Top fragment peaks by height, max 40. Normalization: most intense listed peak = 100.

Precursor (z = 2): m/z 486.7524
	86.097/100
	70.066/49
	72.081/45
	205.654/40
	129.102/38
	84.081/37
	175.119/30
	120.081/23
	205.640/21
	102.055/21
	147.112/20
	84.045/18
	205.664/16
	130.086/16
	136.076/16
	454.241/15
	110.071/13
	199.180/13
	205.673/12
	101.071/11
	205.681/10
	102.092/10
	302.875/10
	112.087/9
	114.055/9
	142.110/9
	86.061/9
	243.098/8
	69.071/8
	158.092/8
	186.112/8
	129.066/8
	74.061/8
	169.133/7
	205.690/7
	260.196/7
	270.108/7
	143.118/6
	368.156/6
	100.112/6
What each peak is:
m/z 147.112: y1 +K
m/z 260.196: y2 +L
m/z 114.055: b1 +(+42.01)-A
m/z 243.098: b2 +E
m/z 129.102: y1-H2O
m/z 130.086: y1-NH3
m/z 86.061: a1
m/z 84.045: E-H2O immonium
m/z 84.081: K-NH3 immonium
m/z 86.097: L/I immonium
m/z 101.071: Q immonium
m/z 102.055: E immonium
Ranked matches:
  (+42.01)-AEAEAAQLK (confidence 0.98)
PTMs: acetylation on the N-terminus
Calculated mass: 971.4924 Da
Backbone bonds with an ion: 4 of 8
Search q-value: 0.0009
Source protein: Protein unc-45 homolog B (Unc45b, Q8CGY6)
Location: 2-10
Organism: Mus musculus
Neutral mass: 971.490 Da

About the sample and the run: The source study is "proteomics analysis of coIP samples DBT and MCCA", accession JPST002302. The sample material stems from Mus musculus. Sample conditions: treatment: IgG control pull-down. The enzyme used for digestion was trypsin. Precursors were fragmented using HCD; instrument: Q Exactive.